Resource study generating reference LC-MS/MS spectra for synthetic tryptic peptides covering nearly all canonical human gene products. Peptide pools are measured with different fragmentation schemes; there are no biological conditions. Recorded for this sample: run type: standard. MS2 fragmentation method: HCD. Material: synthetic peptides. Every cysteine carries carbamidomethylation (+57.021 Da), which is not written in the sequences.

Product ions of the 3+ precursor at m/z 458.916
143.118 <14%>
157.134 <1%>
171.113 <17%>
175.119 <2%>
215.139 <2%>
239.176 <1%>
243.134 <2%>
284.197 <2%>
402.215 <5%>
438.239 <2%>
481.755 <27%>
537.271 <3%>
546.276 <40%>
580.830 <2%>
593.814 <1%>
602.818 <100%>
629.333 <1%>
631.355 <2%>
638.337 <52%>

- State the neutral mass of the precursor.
  The calculation (m/z − 1.00728) × 3 returns 1373.726 Da.

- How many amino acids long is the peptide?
  Its length is 12 residues.

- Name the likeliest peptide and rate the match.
  1. VALESSQSRLER: high

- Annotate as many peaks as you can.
  y10^2 at 602.82 | y11^2 at 638.34 | y9^2 at 546.28 | y8^2 at 481.76 | b2 at 171.11 | a2 at 143.12 | y10^3 at 402.22 | y9-18^2 at 537.27 | y7^2 at 438.24 | internal LE-28 at 215.14 | internal LE at 243.13 | b3 at 284.20 | y1 at 175.12 | y10-18^2 at 593.81 | y11-18^2 at 629.33